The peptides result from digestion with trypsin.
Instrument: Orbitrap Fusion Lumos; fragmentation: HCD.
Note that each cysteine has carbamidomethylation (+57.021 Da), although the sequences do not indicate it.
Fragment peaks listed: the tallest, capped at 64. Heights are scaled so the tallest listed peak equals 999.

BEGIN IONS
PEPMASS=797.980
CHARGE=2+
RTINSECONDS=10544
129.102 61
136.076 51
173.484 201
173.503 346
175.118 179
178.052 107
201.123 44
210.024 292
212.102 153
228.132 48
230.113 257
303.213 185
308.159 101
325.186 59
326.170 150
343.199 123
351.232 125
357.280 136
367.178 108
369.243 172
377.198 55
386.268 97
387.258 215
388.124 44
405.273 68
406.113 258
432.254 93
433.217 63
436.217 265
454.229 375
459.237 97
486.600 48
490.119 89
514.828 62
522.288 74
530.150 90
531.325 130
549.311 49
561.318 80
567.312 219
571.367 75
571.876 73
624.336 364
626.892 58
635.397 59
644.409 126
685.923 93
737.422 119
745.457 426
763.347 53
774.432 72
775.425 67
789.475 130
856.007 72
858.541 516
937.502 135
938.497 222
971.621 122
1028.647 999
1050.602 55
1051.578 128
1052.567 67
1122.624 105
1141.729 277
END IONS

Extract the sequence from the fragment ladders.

Precursor m/z 797.980 at 2+ works out to 1593.945 Da neutral mass.

y series, C-terminal residue first, counted from water plus a proton (19.018):
y1 175.118: +156.100 = R
y2 303.213: +128.095 = K
y3 432.254: +129.041 = E
y4 531.325: +99.071 = V
y5 644.409: +113.084 = L/I
y6 745.457: +101.048 = T
y7 858.541: +113.084 = L/I
y8 971.621: +113.080 = L/I
y9 1028.647: +57.026 = G
y10 1141.729: +113.082 = L/I
From the final y ion to the whole peptide (MH+): 453.22 = an open gap

Reading the b ions from the N-terminus, with a proton (1.007) as the start:
b? 326.170: +325.163 = an open gap
b? 454.229: +128.059 = Q
b? 567.312: +113.083 = L/I
b? 624.336: +57.024 = G
b? 737.422: +113.086 = L/I

Sequence with mass gaps: {325.163}QLGLLTLVEKR. L stands for leucine or isoleucine, which have the same mass.

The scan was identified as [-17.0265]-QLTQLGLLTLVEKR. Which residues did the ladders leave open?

[-17.0265]-QLT accounts for the 325.163 gap (calc. 325.164).
Calculated mass 1593.945 Da; observed 1593.945 Da.

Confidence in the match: 0.99
Annotated peaks: 175.118 [y(1) +R] | 303.213 [y(2) +K] | 432.254 [y(3) +E] | 531.325 [y(4) +V] | 644.409 [y(5) +L] | 745.457 [y(6) +T] | 858.541 [y(7) +L] | 971.621 [y(8) +L] | 1028.647 [y(9) +G] | 514.828 [y(9) 2+] | 1141.729 [y(10) +L] | 571.367 [y(10) 2+] | 635.397 [y(11) 2+ +Q] | 685.923 [y(12) 2+ +T] | 326.170 [b(3) +[-17.0265]-QLT] | 454.229 [b(4) +Q] | 567.312 [b(5) +L] | 624.336 [b(6) +G] | 737.422 [b(7) +L] | 308.159 [b(3)-H2O] | 436.217 [b(4)-H2O] | 789.475 [p-NH3 2+] | 212.102 [int. TQ-H2O] | 230.113 [int. TQ] | 325.186 [int. LTQ-H2O] | 343.199 [int. LTQ]